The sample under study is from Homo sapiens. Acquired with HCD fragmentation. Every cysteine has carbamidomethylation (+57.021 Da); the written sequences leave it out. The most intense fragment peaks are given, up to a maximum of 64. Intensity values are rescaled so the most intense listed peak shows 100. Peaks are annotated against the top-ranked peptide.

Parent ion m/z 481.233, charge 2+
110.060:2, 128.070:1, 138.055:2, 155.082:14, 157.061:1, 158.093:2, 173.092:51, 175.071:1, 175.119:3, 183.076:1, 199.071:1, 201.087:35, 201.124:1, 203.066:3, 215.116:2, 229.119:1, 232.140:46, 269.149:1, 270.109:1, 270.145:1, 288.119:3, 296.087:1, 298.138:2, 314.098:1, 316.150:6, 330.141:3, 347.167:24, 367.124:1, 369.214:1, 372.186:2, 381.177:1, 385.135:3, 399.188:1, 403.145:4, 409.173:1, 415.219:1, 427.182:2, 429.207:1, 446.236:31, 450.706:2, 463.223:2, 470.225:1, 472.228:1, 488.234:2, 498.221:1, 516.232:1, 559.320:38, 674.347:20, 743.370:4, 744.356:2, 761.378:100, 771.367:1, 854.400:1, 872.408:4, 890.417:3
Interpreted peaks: y1 +R = 175.12; y2 +G = 232.14; y3 +D = 347.17; y4 +V = 446.24; y5 +L = 559.32; y6 +D = 674.35; y7 +S = 761.38; y8 +E = 890.42; b2 +AE = 201.09; b3 +S = 288.12; b4 +D = 403.15; b5 +L = 516.23; y1-NH3 = 158.09; y2-NH3 = 215.12; y3-NH3 = 330.14; y4-NH3 = 429.21; y7-H2O = 743.37; y7-NH3 = 744.36; y7-H2O 2+ = 372.19; y8-H2O = 872.41; b2-H2O = 183.08; b3-H2O = 270.11; b4-H2O = 385.14; b5-H2O = 498.22; a2 = 173.09; a5 = 488.23; prec-H2O 2+ = 472.23; SD-CO internal = 175.07; DL-CO internal = 201.12; SD internal = 203.07; DL internal = 229.12; SDL-H2O internal = 298.14; SDL internal = 316.15; SDLV internal = 415.22
Top hit: AESDLVDGR - 99%
Mods: none | Chemical formula: C38H64N12O17 | Bond coverage: 8 of 8 | From protein: Phosphoribosyl pyrophosphate synthase-associated protein 2 (PRPSAP2, O60256) | Position in protein: 217-225 | Order not shown by the fragments: none